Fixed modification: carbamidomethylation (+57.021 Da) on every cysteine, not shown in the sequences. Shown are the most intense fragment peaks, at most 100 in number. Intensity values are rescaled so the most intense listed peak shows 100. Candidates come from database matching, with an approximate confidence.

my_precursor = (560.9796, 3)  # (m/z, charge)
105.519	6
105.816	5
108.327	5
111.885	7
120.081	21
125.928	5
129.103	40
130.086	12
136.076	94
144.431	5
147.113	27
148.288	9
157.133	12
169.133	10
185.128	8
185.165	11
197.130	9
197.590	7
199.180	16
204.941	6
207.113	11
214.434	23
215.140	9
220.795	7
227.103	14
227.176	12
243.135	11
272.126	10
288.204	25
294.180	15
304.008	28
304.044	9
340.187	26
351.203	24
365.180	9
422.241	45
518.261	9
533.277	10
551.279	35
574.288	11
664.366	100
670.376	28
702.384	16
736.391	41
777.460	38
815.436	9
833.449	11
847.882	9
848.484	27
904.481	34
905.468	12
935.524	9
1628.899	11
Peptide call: TTKPELYAIIEAGFK
Match probability: 99%
Other candidates: none close
Mods: none | Theoretical neutral mass: 1679.9134 Da | Matched intensity: 69% | Backbone bonds with an ion: 9 of 14 | Protein: Uncharacterized protein (HCBAA847_2063, A0AAI8MPG7) | Protein positions: 24-38 | Order not shown by the fragments: T1-L6
Fragment assignments: 120.081 immonium F, 129.103 y1-18, 130.086 y1-17, 136.076 immonium Y, 147.113 y1, 157.133 AI-28 internal, 185.128 AI internal, 199.180 II-28 internal, 215.140 EL-28 internal, 227.103 PE internal, 227.176 II internal, 243.135 EL internal, 294.180 y2, 340.187 PEL internal, 351.203 y3, 422.241 y4, 533.277 y5-18, 551.279 y5, 574.288 PELYA internal, 664.366 y6, 670.376 b6, 777.460 y7, 815.436 b7-18, 833.449 b7, 848.484 y8, 904.481 b8

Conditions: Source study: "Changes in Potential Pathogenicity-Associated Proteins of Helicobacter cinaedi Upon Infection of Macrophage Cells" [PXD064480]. Taxon: Helicobacter cinaedi CCUG 18818 = ATCC BAA-847. Sample details: strain: ATCC BAA-847. Proteolysis was carried out with trypsin. Instrument of acquisition: Q Exactive HF.